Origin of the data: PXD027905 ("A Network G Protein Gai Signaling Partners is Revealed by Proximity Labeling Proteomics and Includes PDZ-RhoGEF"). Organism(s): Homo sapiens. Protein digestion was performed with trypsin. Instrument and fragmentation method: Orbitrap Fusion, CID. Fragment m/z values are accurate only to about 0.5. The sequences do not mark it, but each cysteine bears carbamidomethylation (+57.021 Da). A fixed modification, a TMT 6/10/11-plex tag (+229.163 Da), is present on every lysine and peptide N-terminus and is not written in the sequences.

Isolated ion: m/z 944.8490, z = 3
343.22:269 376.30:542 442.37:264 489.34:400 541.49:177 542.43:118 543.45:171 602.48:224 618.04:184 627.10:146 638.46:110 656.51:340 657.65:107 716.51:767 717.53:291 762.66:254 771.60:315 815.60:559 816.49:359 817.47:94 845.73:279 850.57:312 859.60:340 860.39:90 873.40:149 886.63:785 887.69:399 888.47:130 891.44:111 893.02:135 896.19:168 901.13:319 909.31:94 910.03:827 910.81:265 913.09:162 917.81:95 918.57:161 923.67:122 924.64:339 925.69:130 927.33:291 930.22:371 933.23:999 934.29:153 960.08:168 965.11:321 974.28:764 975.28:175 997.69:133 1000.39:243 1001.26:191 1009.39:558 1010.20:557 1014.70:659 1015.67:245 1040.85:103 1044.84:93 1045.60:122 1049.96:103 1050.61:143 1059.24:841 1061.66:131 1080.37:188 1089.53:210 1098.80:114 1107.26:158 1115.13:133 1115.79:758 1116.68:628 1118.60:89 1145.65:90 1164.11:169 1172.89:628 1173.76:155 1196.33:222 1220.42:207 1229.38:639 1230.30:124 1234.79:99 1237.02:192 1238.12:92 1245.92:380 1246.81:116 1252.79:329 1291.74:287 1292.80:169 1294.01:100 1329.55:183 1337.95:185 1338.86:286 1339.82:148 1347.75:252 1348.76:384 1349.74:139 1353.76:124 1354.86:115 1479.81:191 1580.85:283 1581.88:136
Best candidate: IVTICGTSTEGMTHTQAVNLLK
Posterior probability: 99%
Modified residues: only the fixed ones
Backbone bonds with an ion: 18 of 21
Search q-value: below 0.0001
From protein: Multiple PDZ domain protein (MPDZ, O75970)
Observed mass: 2831.525 Da
Order taken from the database: C5-T7, T9-E10
Labelled peaks: 376.30 (y1) | 489.34 (y2) | 602.48 (y3) | 716.51 (y4) | 815.60 (y5) | 886.63 (y6) | 1014.70 (y7) | 1115.79 (y8) | 1252.79 (y9) | 627.10 (y9^2+) | 1353.76 (y10) | 771.60 (y12^2+) | 930.22 (y15^2+) | 1145.65 (y19^2+) | 1196.33 (y20^2+) | 1245.92 (y21^2+) | 343.22 (b1) | 442.37 (b2) | 543.45 (b3) | 656.51 (b4) | 1061.66 (b8) | 1291.74 (b10) | 1348.76 (b11) | 1479.81 (b12) | 1580.85 (b13) | 859.60 (b14^2+) | 910.03 (b15^2+) | 974.28 (b16^2+) | 1059.24 (b18^2+) | 1172.89 (b20^2+) | 1229.38 (b21^2+) | 997.69 (y7-NH3) | 1234.79 (y9-H2O) | 638.46 (b4-H2O) | 850.57 (b14-H2O^2+) | 901.13 (b15-H2O^2+) | 965.11 (b16-H2O^2+) | 1107.26 (b19-H2O^2+) | 1009.39 (y17^2+ or b17^2+) | 657.65 (b4 isotope) | 717.53 (y4 isotope) | 887.69 (y6 isotope) | 1015.67 (y7 isotope) | 1116.68 (y8 isotope) | 1292.80 (b10 isotope) | 1349.74 (b11 isotope) | 1354.86 (y10 isotope) | 1581.88 (b13 isotope)